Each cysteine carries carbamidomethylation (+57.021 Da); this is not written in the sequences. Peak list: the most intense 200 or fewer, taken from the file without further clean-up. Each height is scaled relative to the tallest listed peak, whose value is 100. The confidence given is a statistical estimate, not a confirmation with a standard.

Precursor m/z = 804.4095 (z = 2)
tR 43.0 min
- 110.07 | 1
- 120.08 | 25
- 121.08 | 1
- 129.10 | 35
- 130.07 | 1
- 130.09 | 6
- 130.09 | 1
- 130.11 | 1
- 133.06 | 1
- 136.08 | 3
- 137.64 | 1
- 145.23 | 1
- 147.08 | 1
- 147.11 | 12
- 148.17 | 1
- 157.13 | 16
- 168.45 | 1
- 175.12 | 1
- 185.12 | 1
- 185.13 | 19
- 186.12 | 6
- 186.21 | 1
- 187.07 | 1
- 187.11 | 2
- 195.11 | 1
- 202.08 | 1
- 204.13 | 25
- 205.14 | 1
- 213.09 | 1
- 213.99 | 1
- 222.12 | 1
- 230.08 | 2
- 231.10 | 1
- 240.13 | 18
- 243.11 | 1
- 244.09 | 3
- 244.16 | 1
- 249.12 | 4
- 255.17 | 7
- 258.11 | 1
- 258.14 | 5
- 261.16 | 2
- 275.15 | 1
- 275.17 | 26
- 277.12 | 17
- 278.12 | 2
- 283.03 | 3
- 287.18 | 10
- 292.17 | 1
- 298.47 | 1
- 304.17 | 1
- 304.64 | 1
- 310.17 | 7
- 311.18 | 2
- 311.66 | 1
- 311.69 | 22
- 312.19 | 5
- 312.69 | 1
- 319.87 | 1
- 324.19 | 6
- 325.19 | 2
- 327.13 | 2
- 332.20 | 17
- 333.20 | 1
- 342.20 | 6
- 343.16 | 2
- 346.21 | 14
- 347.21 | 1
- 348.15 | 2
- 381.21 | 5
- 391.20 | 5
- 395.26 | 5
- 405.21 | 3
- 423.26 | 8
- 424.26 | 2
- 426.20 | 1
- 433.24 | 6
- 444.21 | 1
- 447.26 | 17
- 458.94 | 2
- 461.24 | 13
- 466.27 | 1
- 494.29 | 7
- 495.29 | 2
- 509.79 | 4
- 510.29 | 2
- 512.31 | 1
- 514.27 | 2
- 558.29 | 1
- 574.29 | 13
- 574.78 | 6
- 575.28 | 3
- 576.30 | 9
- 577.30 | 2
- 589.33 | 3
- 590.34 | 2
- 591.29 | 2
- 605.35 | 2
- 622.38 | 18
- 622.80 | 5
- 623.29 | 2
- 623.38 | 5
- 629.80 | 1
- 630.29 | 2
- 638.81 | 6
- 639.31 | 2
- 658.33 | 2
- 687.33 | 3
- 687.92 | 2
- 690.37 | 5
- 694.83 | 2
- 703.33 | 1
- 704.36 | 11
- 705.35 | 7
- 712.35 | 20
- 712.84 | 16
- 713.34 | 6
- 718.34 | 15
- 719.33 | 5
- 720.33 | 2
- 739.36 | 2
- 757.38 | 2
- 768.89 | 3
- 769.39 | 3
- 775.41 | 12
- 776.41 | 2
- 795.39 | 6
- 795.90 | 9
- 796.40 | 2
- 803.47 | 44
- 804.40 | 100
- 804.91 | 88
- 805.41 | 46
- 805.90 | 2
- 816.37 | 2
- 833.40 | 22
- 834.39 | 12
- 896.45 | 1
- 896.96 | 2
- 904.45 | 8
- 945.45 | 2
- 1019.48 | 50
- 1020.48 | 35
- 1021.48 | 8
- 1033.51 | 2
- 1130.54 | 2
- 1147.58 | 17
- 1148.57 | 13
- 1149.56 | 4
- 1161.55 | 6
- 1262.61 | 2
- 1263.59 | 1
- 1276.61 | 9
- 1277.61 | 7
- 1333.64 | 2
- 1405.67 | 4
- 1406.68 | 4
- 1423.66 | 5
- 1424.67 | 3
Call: ALFEKWEQETAAGK
ID confidence: very strong
Runners-up: nothing close
Modified residues: none; Formula: C73H110N18O23; Calculated monoisotopic mass: 1606.7991 Da; Precursor mass error: +3.3 ppm; Explained intensity: 70%; Bond coverage: 13 of 13; Source protein: Smoothelin-like protein 2 (SMTNL2, Q2TAL5); Position in protein: 317-330; Precursor neutral mass: 1606.804 Da
Peaks accounted for:
120.08  immonium F
121.08  immonium F 13C
129.10  y(1)-H2O
130.09  y(1)-NH3
147.11  y(1)
157.13  a(2)
185.13  b(2)
186.12  y(2)-H2O
187.11  y(2)-NH3
204.13  y(2)
205.14  y(2) 13C
213.09  int. ET-H2O
231.10  int. ET
249.12  int. FE-CO
258.11  int. EQ
258.14  y(3)-NH3
261.16  int. LF
275.17  y(3)
277.12  int. FE
332.20  b(3)
333.20  b(3) 13C
346.21  y(4)
433.24  a(4)
444.21  b(7)-NH3^2
447.26  y(5)
461.24  b(4)
558.29  y(6)-H2O
574.29  y(10)^2
576.30  y(6)
577.30  y(6) 13C
589.33  b(5)
591.29  int. FEKW
622.80  b(10)-H2O^2
623.29  b(10)-NH3^2
629.80  y(11)-H2O^2
638.81  y(11)^2
639.31  y(11)^2 13C
658.33  b(11)-H2O^2
687.33  y(7)-NH3
703.33  y(12)-H2O^2
704.36  y(7)
712.35  y(12)^2
712.84  y(12)^2 13C
768.89  y(13)^2
769.39  y(13)^2 13C
775.41  b(6)
795.39  prec-H2O^2
795.90  prec-NH3^2
796.40  prec-NH3^2 13C
804.40  prec^2
804.91  prec^2 13C
805.41  prec^2 13C2
816.37  y(8)-NH3
833.40  y(8)
904.45  b(7)
1019.48  y(9)
1020.48  y(9) 13C
1021.48  y(9) 13C2
1130.54  y(10)-NH3
1147.58  y(10)
1161.55  b(9)
1262.61  b(10)
1276.61  y(11)
1277.61  y(11) 13C
1333.64  b(11)
1405.67  y(12)-H2O
1406.68  y(12)-NH3

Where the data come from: Derived from Homo sapiens. The proteins underwent trypsin digestion. Which fragmentation method? HCD.